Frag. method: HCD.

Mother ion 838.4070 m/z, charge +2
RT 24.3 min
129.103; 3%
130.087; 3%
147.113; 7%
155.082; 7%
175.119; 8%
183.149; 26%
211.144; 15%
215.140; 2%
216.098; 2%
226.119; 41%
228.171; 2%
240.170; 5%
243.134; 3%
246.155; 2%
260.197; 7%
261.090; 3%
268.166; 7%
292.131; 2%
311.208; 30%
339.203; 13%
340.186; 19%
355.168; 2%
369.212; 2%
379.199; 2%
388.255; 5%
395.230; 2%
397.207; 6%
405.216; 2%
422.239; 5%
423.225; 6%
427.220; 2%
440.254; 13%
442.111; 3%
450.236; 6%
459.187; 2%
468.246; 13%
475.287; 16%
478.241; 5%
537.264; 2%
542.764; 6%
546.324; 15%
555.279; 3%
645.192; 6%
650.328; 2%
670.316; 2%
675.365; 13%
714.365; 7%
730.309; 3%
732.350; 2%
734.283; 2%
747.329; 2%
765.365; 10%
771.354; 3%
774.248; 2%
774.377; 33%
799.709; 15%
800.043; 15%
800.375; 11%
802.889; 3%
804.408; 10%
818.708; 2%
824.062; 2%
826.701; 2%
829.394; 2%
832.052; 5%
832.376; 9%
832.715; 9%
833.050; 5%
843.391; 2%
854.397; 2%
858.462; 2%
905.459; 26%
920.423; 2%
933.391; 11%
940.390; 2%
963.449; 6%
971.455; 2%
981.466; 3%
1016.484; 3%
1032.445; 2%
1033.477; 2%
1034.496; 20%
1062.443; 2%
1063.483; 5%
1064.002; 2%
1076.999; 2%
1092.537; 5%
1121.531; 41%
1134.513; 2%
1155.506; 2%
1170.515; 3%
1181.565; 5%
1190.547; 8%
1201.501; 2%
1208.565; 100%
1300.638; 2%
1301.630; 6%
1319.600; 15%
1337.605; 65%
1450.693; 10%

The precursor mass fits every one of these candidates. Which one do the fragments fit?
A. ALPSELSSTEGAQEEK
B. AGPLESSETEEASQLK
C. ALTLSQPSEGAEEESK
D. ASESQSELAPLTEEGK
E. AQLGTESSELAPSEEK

Answer: B, AGPLESSETEEASQLK. In terms of matched b and y ions, the counts are 3 for A, 20 for B, 3 for C, 3 for D and 4 for E.

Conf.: confident, 99%
Explained peaks: 129.103 is y1-H2O, 130.087 is y1-NH3, 147.113 is y1, 155.082 is int. GP, 183.149 is int. PL-CO, 211.144 is int. PL, 215.140 is int. LE-CO, 216.098 is int. SQ, 226.119 is b3, 243.134 is int. LE, 260.197 is y2, 268.166 is int. GPL, 311.208 is a4, 339.203 is b4, 340.186 is int. PLE, 388.255 is y3, 397.207 is int. GPLE, 427.220 is int. PLES, 440.254 is a5, 450.236 is b5-H2O, 468.246 is b5, 475.287 is y4, 537.264 is b6-H2O, 546.324 is y5, 555.279 is b6, 675.365 is y6, 765.365 is y14-H2O++, 771.354 is b8, 774.377 is y14++, 802.889 is y15++, 804.408 is y7, 829.394 is p-H2O++, 854.397 is b9-H2O, 905.459 is y8, 1016.484 is y9-H2O, 1034.496 is y9, 1121.531 is y10, 1190.547 is y11-H2O, 1208.565 is y11, 1319.600 is y12-H2O, 1337.605 is y12, 1450.693 is y13